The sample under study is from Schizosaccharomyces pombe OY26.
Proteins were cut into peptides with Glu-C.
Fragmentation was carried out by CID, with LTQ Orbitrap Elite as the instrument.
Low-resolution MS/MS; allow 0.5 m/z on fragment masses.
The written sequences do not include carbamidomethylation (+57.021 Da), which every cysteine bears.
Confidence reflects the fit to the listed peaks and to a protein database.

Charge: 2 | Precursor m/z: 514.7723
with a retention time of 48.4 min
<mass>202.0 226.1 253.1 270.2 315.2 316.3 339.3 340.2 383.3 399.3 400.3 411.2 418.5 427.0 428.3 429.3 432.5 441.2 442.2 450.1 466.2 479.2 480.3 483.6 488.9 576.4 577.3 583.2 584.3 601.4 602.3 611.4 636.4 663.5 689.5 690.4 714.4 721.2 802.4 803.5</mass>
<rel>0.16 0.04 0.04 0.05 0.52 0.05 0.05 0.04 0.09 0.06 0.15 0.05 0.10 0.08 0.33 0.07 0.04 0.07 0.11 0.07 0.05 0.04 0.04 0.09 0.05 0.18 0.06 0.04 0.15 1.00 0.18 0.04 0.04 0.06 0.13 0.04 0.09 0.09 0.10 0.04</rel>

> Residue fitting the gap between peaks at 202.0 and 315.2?
Gap of 113.2 observed, consistent with residue mass 113.1 for leucine or isoleucine (L/I).

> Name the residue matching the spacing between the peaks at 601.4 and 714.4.
The gap amounts to 113.0; the matching residue is leucine or isoleucine (L/I) at residue mass 113.1.

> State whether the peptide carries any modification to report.
No, none.

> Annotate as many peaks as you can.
[(202.0, "b2"), (315.2, "b3"), (400.3, "a4"), (411.2, "b4-NH3"), (428.3, "b4"), (429.3, "b4 iso1"), (583.2, "y5-H2O"), (584.3, "y5-NH3"), (601.4, "y5"), (602.3, "y5 iso1"), (611.4, "a6"), (714.4, "y6")]

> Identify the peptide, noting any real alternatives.
SNLIPNKNE (prob. 0.99)

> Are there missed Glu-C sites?
It has none.